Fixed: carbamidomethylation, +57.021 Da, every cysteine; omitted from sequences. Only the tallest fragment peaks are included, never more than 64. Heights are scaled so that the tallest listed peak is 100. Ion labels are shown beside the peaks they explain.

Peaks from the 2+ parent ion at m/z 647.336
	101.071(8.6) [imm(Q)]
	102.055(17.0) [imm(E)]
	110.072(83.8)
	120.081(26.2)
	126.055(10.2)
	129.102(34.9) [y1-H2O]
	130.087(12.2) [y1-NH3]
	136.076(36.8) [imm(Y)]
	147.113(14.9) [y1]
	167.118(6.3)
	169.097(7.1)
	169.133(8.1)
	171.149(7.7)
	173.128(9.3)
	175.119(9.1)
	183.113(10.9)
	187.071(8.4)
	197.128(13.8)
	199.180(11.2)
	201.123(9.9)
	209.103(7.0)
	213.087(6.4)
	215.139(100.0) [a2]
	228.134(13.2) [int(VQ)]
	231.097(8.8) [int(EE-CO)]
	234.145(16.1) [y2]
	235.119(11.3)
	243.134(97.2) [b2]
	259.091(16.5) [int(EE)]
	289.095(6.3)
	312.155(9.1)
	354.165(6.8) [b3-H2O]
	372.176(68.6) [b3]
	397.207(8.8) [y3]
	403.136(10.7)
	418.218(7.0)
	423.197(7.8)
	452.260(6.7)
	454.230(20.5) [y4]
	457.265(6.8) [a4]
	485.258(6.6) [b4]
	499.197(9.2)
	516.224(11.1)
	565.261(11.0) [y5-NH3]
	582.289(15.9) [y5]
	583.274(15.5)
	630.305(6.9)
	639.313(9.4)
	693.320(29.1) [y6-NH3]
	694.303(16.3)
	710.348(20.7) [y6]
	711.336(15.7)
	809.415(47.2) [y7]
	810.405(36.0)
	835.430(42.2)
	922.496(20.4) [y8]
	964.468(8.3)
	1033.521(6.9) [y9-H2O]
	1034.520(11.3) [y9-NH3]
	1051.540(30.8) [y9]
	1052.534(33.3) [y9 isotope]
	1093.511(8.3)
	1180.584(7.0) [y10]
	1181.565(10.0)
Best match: LEEIVQQGYSK
Est. probability: 0.99
Calculated mass: 1292.6612 Da
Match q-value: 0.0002
Measured neutral mass: 1292.657 Da
Order not shown by the fragments: none

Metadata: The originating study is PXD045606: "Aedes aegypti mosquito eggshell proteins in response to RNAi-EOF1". The sample originates from Aedes aegypti aegypti. The sample: material: eggshell from mature ovarian follicles; extract: 6 M guanidine hydrochloride extraction, gel band; time: 4 days after blood meal. The sample was digested using trypsin. These spectra were measured on Q Exactive Plus.